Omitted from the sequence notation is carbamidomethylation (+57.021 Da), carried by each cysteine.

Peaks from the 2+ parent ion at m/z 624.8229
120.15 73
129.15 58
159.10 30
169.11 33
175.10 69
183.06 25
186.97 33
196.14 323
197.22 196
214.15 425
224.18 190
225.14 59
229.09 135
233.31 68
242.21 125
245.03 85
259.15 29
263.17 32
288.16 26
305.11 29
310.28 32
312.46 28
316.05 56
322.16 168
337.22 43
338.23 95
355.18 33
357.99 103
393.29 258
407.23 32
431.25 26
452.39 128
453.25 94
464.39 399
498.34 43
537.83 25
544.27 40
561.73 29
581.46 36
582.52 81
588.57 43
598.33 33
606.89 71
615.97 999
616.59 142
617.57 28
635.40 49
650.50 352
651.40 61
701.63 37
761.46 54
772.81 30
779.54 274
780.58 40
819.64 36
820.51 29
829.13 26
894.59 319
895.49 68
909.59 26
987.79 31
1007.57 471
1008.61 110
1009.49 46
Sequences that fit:
1. QILDEWAAFR, 0.99
Calculated mass: 1247.6299 Da; Mass error: +1.1 ppm; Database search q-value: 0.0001; Neutral mass: 1247.631 Da
Fragment ions:
ion	m/z
imm F	120.15
imm W	159.10
y1	175.10
a2	214.15
b2-H2O	224.18
b2	242.21
y2	322.16
b3-H2O	337.22
b3-NH3	338.23
b3	355.18
y3	393.29
b4-H2O	452.39
y4	464.39
b5-H2O	581.46
b5-NH3	582.52
p-H2O²⁺	615.97
y5	650.50
y5 iso1	651.40
y6-H2O	761.46
y6	779.54
y6 iso1	780.58
y7	894.59
y7 iso1	895.49
b8-H2O	909.59
y8	1007.57
y8 iso1	1008.61

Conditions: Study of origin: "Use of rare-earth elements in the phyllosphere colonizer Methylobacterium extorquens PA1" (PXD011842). The sample derives from Methylorubrum extorquens PA1. Sample conditions: strain: PA1; material: bacterial cells. The protease here was trypsin. The measurements used Orbitrap Fusion as the mass spectrometer and HCD for fragmentation. Fragment masses are of low resolution, good to about 0.5 m/z.